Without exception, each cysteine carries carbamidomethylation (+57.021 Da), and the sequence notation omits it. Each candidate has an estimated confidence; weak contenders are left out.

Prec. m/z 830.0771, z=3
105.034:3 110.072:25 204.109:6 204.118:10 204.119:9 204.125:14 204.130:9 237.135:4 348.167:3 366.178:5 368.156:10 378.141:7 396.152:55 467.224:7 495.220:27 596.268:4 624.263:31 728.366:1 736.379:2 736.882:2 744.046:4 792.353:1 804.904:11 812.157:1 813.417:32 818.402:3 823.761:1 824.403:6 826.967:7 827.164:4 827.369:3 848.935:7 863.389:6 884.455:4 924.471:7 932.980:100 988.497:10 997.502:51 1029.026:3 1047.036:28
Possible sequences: {"[+42.0106]-SEHVEPAAPGPGPNGGGGGPAPARGPR": "90%"}
Calculated mass: 2487.2003 Da | Error: +3.7 ppm | Intensity explained: 86% | Bond coverage: 8 of 26 | Source protein: Membralin (TMEM259, Q4ZIN3) | Residues: 2-28 | Protein's organism: Homo sapiens
Fragment ions: 110.07 is Imm-H; 237.14 is HV internal; 348.17 is EHV-H2O internal; 366.18 is EHV internal; 368.16 is a3; 378.14 is b3-H2O; 396.15 is b3; 467.22 is a4; 495.22 is b4; 596.27 is a5; 624.26 is b5; 736.38 is y17²⁺; 736.88 is y17²⁺ 13C; 744.05 is y25³⁺; 792.35 is b7; 804.90 is y19-NH3²⁺; 813.42 is y19²⁺; 824.40 is precursor-NH3³⁺; 848.94 is y20²⁺; 863.39 is b8; 884.46 is y21²⁺; 924.47 is y22-NH3²⁺; 932.98 is y22²⁺; 988.50 is y23-H2O²⁺; 997.50 is y23²⁺; 1047.04 is y24²⁺

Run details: The sample comes from Homo sapiens. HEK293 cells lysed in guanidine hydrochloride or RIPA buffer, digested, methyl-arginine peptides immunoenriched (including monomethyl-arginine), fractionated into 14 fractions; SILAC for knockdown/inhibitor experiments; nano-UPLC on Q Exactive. Sample details: strain: HEK293; material: cells; method: SILAC labelling; fraction: 03. Protease used: trypsin. Precursors were fragmented using HCD.